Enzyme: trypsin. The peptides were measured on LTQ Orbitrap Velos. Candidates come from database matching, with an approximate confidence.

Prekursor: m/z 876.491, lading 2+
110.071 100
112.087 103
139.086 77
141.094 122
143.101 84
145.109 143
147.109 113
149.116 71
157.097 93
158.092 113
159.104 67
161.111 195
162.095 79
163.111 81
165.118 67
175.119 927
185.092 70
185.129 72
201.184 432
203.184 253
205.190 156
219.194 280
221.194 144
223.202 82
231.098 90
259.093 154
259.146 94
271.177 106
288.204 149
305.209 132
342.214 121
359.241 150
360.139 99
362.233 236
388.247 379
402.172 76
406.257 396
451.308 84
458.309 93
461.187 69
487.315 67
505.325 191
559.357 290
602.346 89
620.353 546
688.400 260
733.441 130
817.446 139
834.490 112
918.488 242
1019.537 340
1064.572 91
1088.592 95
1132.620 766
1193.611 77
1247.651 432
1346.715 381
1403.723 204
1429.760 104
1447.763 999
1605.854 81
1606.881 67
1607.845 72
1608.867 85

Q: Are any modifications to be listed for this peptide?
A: Yes. Modification entry: an iTRAQ 8-plex tag on the N-terminus.

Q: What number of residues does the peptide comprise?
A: Residue count: 13.

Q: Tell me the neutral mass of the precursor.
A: The calculation (m/z − 1.00728) × 2 returns 1750.967 Da.

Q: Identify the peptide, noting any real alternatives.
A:
#1 [+304.2054]-TVDLTTEETVALR, 0.99

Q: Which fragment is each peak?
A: 175.119 = y1, 288.204 = y2, 359.241 = y3, 458.309 = y4, 559.357 = y5, 688.400 = y6, 817.446 = y7, 918.488 = y8, 1019.537 = y9, 1132.620 = y10, 1247.651 = y11, 1346.715 = y12, 406.257 = b1, 505.325 = b2, 620.353 = b3, 733.441 = b4, 834.490 = b5, 1064.572 = b7, 1193.611 = b8, 158.092 = y1-NH3, 271.177 = y2-NH3, 342.214 = y3-NH3, 487.315 = b2-H2O, 602.346 = b3-H2O, 185.129 = AL internal, 231.098 = TE internal, 259.093 = EE internal, 360.139 = TEE internal, 461.187 = TTEE internal, 112.087 = immonium R-NH3